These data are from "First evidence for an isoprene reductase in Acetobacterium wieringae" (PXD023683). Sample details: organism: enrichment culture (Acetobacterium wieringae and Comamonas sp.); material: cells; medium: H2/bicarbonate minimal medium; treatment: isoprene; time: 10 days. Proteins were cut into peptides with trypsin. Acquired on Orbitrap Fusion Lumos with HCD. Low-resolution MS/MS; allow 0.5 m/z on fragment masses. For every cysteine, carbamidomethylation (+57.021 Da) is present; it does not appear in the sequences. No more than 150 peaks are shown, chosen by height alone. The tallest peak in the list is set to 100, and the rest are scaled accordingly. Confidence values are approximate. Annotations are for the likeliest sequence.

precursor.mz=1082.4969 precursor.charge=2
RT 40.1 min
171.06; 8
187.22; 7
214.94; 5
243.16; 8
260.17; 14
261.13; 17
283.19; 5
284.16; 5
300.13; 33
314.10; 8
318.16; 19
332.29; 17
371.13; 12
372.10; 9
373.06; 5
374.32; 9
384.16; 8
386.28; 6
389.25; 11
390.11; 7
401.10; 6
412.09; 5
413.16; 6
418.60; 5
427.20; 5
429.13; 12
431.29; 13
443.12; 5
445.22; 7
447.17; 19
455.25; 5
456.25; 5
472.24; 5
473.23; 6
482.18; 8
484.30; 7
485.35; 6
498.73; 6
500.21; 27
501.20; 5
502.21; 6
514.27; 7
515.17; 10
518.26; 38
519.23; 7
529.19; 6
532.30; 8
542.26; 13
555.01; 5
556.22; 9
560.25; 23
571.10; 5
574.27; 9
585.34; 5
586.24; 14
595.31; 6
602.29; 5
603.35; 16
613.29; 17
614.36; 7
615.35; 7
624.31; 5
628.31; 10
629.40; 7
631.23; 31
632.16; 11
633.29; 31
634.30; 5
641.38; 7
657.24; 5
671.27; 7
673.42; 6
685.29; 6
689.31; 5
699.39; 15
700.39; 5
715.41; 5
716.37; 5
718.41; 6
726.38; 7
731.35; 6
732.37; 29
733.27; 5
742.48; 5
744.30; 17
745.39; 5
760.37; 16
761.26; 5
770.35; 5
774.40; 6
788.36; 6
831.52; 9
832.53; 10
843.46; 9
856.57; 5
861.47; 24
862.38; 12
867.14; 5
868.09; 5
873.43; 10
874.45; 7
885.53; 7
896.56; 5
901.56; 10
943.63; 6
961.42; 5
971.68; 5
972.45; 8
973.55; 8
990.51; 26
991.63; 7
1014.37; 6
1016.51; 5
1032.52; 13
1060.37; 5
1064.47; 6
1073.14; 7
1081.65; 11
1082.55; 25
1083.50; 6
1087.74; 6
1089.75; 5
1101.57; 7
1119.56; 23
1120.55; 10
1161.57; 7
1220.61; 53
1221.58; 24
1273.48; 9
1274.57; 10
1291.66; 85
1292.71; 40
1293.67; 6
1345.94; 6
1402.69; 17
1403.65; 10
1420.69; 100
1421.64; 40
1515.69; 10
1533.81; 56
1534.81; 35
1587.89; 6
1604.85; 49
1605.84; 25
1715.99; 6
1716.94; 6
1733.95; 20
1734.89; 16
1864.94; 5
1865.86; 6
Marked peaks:
ion	m/z
y_2-NH3	243.16
y_2	260.17
b_3	300.13
y_3	389.25
b_4-H2O	413.16
b_4	431.29
y_4	518.26
y_4 M+1	519.23
a_5	532.30
b_5-H2O	542.26
b_5	560.25
a_6	603.35
b_6-H2O	613.29
b_6-H2O M+1	614.36
y_5-H2O	615.35
b_6	631.23
b_6 M+1	632.16
y_5	633.29
y_5 M+1	634.30
y_6-NH3	715.41
b_7-H2O	726.38
y_6	732.37
y_6 M+1	733.27
b_7	744.30
b_7 M+1	745.39
y_7-H2O	843.46
y_7	861.47
y_7 M+1	862.38
b_8	873.43
b_8 M+1	874.45
y_8-H2O	972.45
y_8	990.51
y_8 M+1	991.63
y_9-H2O	1101.57
y_9	1119.56
y_9 M+1	1120.55
y_10	1220.61
y_10 M+1	1221.58
y_11-NH3	1274.57
y_11	1291.66
y_11 M+1	1292.71
y_12-H2O	1402.69
y_12	1420.69
y_12 M+1	1421.64
y_13-H2O	1515.69
y_13	1533.81
y_13 M+1	1534.81
y_14	1604.85
y_14 M+1	1605.84
y_15	1733.95
y_15 M+1	1734.89
y_16	1864.94
y_16 M+1	1865.86
Peptide call: IGEMEALEATEEEVDEEIK
Probability: 99%
Runners-up: none close
Formula: C90H146N20O39S; Theoretical neutral mass: 2162.9777 Da; Precursor mass error: +0.7 ppm; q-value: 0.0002; Measured neutral mass: 2162.979 Da; Stretches of unproven order: I1-E3, I18-K19